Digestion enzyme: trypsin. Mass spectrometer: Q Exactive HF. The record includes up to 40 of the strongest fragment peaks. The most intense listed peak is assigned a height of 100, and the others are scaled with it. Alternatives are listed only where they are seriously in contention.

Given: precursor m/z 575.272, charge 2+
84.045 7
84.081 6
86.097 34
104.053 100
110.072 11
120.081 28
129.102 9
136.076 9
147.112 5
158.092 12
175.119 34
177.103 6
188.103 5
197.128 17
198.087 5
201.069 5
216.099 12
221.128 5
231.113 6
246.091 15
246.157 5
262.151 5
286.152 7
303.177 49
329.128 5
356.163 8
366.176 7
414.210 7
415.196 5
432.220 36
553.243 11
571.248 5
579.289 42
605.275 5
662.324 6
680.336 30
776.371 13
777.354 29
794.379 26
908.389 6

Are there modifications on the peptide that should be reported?
Yes, the peptide has cyclisation to pyroglutamate on the N-terminus.

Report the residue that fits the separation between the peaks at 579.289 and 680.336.
Observed 101.047, residue mass 101.048, matched to threonine (T).

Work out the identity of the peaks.
y1 at 175.119; y2 at 246.157; y3 at 303.177; y4 at 432.220; y5 at 579.289; y6 at 680.336; y7 at 794.379; b3 at 356.163; y1-17 at 158.092; y3-17 at 286.152; y4-18 at 414.210; y4-17 at 415.196; y6-18 at 662.324; y7-18 at 776.371; y7-17 at 777.354; y8-17 at 908.389; b5-18 at 553.243; a1 at 84.045; a2 at 197.128; internal NT-28 at 188.103; internal NT-18 at 198.087; internal NT at 216.099; internal MN at 246.091; immonium L/I at 86.097; immonium M at 104.053; immonium F at 120.081

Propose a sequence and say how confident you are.
#1 (-17.03)-QLMNTFEGAR (firm)

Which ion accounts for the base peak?
For m/z 104.053, the assignment is immonium M: the immonium ion of methionine.